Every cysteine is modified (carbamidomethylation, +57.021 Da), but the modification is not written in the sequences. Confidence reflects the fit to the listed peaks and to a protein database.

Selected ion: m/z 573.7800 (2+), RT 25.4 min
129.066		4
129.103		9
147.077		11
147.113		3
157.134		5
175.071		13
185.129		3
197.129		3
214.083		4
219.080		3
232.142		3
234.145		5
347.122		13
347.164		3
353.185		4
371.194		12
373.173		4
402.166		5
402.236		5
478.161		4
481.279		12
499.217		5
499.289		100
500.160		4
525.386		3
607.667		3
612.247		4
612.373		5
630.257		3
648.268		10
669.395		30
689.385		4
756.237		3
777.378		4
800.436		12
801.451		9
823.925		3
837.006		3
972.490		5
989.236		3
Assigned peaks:
m/z 147.113: y(1) +K
m/z 234.145: y(2) +S
m/z 402.236: y(4) +PA
m/z 499.289: y(5) +P
m/z 612.373: y(6) +L
m/z 669.395: y(7) +G
m/z 800.436: y(8) +M
m/z 972.490: y(10) +GD
m/z 175.071: b(2) +SS
m/z 347.122: b(4) +GD
m/z 478.161: b(5) +M
m/z 648.268: b(7) +GL
m/z 129.103: y(1)-H2O
m/z 481.279: y(5)-H2O
m/z 214.083: b(3)-H2O
m/z 630.257: b(7)-H2O
m/z 147.077: a(2)
m/z 353.185: internal-PPAS
Proposed sequence: SSGDMGLPPASK
Confidence: high, 99%
Runners-up: -
Modified residues: none
Precursor mass error: +5.9 ppm
Bonds covered: 8 of 11
Protein: Phosphatidate phosphatase LPIN3 (LPIN3, Q9BQK8)
Position in protein: 333-344
Species: Homo sapiens

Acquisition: Biological source: Homo sapiens. For these spectra the fragmentation method was HCD.